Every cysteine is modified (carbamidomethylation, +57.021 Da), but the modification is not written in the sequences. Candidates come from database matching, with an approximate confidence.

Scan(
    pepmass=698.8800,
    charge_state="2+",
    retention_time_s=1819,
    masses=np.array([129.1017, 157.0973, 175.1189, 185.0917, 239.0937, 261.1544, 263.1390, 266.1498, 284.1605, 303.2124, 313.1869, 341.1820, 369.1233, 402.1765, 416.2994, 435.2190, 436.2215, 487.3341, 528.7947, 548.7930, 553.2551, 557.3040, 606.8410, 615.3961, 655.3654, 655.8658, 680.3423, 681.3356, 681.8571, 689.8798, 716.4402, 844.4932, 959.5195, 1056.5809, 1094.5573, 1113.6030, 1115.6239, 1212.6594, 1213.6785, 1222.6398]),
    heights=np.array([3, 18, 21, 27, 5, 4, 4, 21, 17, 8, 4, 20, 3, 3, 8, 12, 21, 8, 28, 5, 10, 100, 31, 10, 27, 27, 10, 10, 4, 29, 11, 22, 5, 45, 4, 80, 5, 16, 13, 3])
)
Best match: SPVGPDQTQAIKR
Confidence: near certain, 99%
Modifications: none
Molecular formula: C59H101N19O20
Monoisotopic mass: 1395.7470 Da
Mass error: -1.1 ppm
Cleavages seen: 12 of 12
Protein match: PI-PLC X domain-containing protein 2 (PLCXD2, Q0VAA5)
Position in protein: 68-80
Species: Homo sapiens
Neutral mass: 1395.745 Da
Peak identities: y10++ (557.3040); y10 (1113.6030); y9 (1056.5809); y11++ (606.8410); precursor-H2O++ (689.8798); y9++ (528.7947); y12++ M+1 (655.8658); b2 (185.0917); y12++ (655.3654); y7 (844.4932); b3-H2O (266.1498); y1 (175.1189); b4 (341.1820); a2 (157.0973); b3 (284.1605); y11 (1212.6594); y6 (716.4402); b6 (553.2551); y5 (615.3961); y3 (416.2994); y2 (303.2124); y4 (487.3341); y10-NH3++ (548.7930); y8 (959.5195); b11 (1094.5573); a4 (313.1869); b12 (1222.6398)

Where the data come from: Sample species: Homo sapiens. enzyme=trypsin. The fragmentation method was HCD.